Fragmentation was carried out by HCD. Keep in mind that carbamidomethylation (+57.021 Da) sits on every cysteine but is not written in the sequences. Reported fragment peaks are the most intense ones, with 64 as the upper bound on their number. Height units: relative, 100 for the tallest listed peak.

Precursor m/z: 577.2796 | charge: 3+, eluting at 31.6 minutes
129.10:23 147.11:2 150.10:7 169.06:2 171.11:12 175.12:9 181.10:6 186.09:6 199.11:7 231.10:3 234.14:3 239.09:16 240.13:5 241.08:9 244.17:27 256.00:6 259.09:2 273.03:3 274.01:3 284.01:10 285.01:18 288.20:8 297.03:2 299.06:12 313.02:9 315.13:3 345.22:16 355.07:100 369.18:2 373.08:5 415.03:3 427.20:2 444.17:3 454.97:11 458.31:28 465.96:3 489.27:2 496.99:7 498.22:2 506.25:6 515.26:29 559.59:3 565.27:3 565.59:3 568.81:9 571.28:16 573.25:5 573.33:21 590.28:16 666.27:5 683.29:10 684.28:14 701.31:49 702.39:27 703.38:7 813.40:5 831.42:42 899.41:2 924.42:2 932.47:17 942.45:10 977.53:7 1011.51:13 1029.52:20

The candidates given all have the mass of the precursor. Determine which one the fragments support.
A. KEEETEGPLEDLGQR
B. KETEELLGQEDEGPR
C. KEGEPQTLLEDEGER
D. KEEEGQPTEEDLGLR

KEEEGQPTEEDLGLR, choice D. For the b and y ions, the match counts are 1 for A, 2 for B, 2 for C and 12 for D.

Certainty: firm
Peak labels:
internal LG 171.11
y1 175.12
internal PT-H2O 181.10
internal GQ 186.09
internal PT 199.11
internal TE 231.10
b2-H2O 240.13
internal EE-H2O 241.08
internal EE 259.09
y2 288.20
internal EGQ 315.13
y3 345.22
b3-H2O 369.18
internal EEGQ 444.17
y4 458.31
b4-H2O 498.22
y9-H2O++ 506.25
y9++ 515.26
parent-H2O+++ 571.28
b5 573.25
y5 573.33
b6-H2O 683.29
b6-NH3 684.28
b6 701.31
y7-H2O 813.40
y7 831.42
b8 899.41
y8 932.47
y9-H2O 1011.51
y9 1029.52